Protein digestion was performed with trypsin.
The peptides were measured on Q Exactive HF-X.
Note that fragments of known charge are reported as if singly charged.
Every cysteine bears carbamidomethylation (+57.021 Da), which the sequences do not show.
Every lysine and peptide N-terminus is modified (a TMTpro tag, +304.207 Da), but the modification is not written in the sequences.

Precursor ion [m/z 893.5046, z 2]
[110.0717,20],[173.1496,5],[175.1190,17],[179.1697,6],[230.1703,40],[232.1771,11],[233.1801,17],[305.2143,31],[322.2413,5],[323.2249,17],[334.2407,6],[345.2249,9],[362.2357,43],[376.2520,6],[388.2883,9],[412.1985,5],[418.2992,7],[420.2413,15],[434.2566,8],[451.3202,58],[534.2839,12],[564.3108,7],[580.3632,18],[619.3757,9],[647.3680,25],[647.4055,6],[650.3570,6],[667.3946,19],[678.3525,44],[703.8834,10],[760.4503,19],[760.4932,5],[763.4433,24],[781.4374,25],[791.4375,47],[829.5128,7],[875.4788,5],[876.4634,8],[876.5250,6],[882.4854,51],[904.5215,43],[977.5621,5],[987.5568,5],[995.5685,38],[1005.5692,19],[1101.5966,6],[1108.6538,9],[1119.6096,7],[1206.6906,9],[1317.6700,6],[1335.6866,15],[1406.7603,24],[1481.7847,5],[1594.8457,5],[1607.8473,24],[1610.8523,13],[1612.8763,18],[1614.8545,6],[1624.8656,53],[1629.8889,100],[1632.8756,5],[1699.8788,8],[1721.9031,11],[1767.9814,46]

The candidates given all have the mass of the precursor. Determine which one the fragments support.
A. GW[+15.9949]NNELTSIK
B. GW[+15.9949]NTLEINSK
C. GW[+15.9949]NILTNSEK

Option C. A count of matched b and y ions gives 6 for A, 6 for B and 15 for C.

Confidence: probable
Ion assignments:
| m/z | ion |
|---|---|
| 305.2143 | cleaved tag |
| 334.2407 | a1 |
| 362.2357 | b1 |
| 451.3202 | y1 |
| 564.3108 | b2 |
| 580.3632 | y2 |
| 650.3570 | a3 |
| 667.3946 | y3 |
| 678.3525 | b3 |
| 703.8834 | y9-H2O²⁺ |
| 763.4433 | a4 |
| 781.4374 | y4 |
| 791.4375 | b4 |
| 876.5250 | a5 |
| 882.4854 | y5 |
| 904.5215 | b5 |
| 977.5621 | y6-H2O |
| 987.5568 | b6-H2O |
| 995.5685 | y6 |
| 1005.5692 | b6 |
| 1101.5966 | b7-H2O |
| 1108.6538 | y7 |
| 1119.6096 | b7 |
| 1317.6700 | b9-H2O |
| 1335.6866 | b9 |
| 1406.7603 | y9-H2O |